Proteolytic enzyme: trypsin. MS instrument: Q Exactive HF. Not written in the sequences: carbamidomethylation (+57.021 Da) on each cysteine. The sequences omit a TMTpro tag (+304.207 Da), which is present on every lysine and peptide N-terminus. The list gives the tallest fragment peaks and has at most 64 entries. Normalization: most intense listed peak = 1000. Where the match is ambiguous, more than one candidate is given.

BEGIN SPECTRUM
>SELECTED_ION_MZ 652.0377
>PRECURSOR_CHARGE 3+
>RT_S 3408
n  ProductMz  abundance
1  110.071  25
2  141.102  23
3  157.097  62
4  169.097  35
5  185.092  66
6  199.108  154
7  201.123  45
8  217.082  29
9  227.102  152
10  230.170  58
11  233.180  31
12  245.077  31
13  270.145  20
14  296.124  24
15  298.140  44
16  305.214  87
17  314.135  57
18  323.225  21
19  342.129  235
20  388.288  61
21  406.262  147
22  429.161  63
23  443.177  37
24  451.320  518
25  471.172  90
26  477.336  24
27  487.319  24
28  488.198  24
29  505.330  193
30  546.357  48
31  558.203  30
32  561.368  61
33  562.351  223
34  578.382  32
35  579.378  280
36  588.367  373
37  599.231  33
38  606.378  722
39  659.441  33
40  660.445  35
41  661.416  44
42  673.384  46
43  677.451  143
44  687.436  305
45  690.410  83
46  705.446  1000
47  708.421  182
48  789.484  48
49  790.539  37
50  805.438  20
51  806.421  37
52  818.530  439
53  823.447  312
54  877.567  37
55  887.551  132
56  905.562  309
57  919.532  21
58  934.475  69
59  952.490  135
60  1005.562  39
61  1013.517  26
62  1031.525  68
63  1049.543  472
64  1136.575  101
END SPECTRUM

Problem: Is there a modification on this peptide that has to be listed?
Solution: Nope.

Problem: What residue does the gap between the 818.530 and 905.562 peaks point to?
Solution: Peak-to-peak difference 87.032; matches serine (S), residue mass 87.032.

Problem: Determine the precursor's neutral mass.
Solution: Using (m/z − 1.00728) × 3, the mass is 1953.091 Da.

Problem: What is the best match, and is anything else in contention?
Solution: TVTVISPEDEQK
ID confidence: 99%

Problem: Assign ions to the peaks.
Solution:
int SP-CO 157.097
int SP 185.092
int PE-CO 199.108
int VT 201.123
int ED-CO 217.082
int PE 227.102
int ED 245.077
int SPE-H2O 296.124
whole tag 305.214
int SPE 314.135
int PED 342.129
b1 406.262
int SPED 429.161
y1 451.320
int PEDE 471.172
a2 477.336
b2-H2O 487.319
b2 505.330
y2-H2O 561.368
y2-NH3 562.351
a3 578.382
y2 579.378
b3-H2O 588.367
int PEDEQ 599.231
b3 606.378
a4 677.451
b4-H2O 687.436
y3-H2O 690.410
b4 705.446
y3 708.421
a5 790.539
y4-H2O 805.438
y4-NH3 806.421
b5 818.530
y4 823.447
a6 877.567
b6-H2O 887.551
b6 905.562
y5-H2O 934.475
y5 952.490
y6-H2O 1031.525
y6 1049.543
y7 1136.575